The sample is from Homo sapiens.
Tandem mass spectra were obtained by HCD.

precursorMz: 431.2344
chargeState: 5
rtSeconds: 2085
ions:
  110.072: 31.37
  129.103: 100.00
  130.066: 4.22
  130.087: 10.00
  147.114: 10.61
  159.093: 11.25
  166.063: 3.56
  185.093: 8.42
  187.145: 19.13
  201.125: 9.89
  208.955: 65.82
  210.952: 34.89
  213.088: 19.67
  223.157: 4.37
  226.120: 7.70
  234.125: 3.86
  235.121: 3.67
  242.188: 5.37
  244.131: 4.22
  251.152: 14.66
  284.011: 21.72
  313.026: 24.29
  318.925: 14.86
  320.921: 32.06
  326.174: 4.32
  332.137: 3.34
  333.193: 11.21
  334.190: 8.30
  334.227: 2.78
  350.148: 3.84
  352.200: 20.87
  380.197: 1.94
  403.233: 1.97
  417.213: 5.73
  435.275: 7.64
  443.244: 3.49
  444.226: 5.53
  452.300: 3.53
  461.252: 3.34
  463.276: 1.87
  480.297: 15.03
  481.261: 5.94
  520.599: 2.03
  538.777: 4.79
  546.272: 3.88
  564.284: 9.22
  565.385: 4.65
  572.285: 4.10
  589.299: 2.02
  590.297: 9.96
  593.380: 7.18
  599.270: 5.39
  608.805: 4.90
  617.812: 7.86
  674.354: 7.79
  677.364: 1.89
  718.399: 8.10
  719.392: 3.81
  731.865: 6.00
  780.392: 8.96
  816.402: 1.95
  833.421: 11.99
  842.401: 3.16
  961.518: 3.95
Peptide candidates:
* LKTLHPDLGTDKDKEQWK (prob. 0.99)
Modified residues: none
Formula: C96H154N26O30
Bond coverage: 14 of 17
Organism: Homo sapiens
Neutral mass: 2151.136 Da
What each peak is: 129.103 y1-H2O | 110.072 imm(H) | 352.200 int TLH | 480.297 int KTLH | 833.421 y6 | 159.093 imm(W) | 333.193 y2 | 147.114 y1 | 130.087 y1-NH3 | 590.297 y4 | 780.392 y13++ | 334.190 int TLH-H2O | 718.399 y5 | 617.812 y10++ | 674.354 y11++ | 593.380 b5 | 731.865 y12++ | 481.261 y7++ | 417.213 y6++ | 444.226 y3-NH3 | 599.270 int PDLGTD | 242.188 b2 | 608.805 y10-H2O++ | 538.777 y8++ | 565.385 a5 | 326.174 int PDL | 572.285 y4-H2O | 961.518 y7 | 350.148 int HPD | 443.244 y3-H2O | 461.252 y3 | 520.599 y13+++ | 589.299 y9++ | 403.233 b7++ | 816.402 y6-NH3